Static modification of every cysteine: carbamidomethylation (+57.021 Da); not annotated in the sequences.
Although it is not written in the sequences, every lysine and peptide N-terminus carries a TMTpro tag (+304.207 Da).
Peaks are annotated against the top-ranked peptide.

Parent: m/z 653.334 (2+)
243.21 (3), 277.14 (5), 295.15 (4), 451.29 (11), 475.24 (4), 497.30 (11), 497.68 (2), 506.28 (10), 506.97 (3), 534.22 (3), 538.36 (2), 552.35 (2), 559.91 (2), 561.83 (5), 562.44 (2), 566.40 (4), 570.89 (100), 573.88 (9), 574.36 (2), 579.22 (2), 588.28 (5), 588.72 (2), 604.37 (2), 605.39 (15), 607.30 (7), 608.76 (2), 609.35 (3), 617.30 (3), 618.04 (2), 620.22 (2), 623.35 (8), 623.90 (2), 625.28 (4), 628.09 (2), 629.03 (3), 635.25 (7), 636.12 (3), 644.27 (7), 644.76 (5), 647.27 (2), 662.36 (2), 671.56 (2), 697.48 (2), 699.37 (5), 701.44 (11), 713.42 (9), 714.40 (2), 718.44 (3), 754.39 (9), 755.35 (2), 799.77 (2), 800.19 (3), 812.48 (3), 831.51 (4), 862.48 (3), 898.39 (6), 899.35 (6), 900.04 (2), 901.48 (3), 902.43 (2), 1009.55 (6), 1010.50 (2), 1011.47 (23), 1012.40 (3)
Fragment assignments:
mz,ion
1011.47,b7
451.29,a2
754.39,b4
644.27,prec-H2O(2+)
607.30,b3
898.39,b6
699.37,y6
277.14,y2-H2O
295.15,y2
1012.40,b7 M+1
534.22,y5-H2O
579.22,a3
755.35,b4 M+1
Best candidate: SSQFGSLEF
Match confidence: high
Modifications: only the fixed ones | Elemental formula: C53[13C]7H89N11[15N]2O19 | Calculated monoisotopic mass: 1304.6573 Da | Explained intensity: 23% | Bonds covered: 4 of 8 | Observed mass: 1304.653 Da | Order not shown by the fragments: S1-Q3, G5-S6, E8-F9

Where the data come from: Sampled organism(s): Homo sapiens. Recorded for this sample: material: cultured cells; mixed conditions: mesothelioma patient-derived cell lines 7T, 8T, 13T and healthy primary control cells. Peptides were produced with trypsin as the protease. Setup: Orbitrap Fusion Lumos, CID. Expect fragment mass errors of up to 0.5 m/z.